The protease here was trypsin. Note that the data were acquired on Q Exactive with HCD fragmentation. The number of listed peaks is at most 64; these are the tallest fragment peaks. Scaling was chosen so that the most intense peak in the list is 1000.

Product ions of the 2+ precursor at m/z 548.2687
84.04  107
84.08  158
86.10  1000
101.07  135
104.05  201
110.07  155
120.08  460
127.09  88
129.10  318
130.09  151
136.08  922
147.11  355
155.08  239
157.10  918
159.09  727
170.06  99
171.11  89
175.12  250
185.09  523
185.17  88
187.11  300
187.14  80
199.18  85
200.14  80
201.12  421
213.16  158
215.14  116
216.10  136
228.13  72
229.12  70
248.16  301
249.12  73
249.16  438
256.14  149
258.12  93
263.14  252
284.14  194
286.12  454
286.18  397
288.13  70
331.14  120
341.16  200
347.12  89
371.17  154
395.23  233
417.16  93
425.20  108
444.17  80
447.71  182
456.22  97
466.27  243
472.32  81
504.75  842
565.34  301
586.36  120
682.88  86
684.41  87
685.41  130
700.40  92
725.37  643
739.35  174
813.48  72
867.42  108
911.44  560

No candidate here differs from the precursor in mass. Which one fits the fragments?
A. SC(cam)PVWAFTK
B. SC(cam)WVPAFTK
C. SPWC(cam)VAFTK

Answer: C, SPWC(cam)VAFTK. How many b and y ions match? 5 for A, 5 for B and 11 for C.

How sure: 99%
Annotated peaks: a2 157.10 | y8++ 504.75 | immonium W 159.09 | y6 725.37 | y7 911.44 | b2 185.09 | immonium F 120.08 | y1 147.11 | y1-H2O 129.10 | y2 248.16 | y5 565.34 | y4 466.27 | y3 395.23 | PW internal 284.14 | y7-NH3++ 447.71 | immonium K-NH3 84.08 | b3 371.17 | y1-NH3 130.09 | PW-CO internal 256.14 | C(cam)VA internal 331.14 | y7++ 456.22 | WC(cam) internal 347.12 | VA internal 171.11 | PWC(cam) internal 444.17 | FT internal 249.12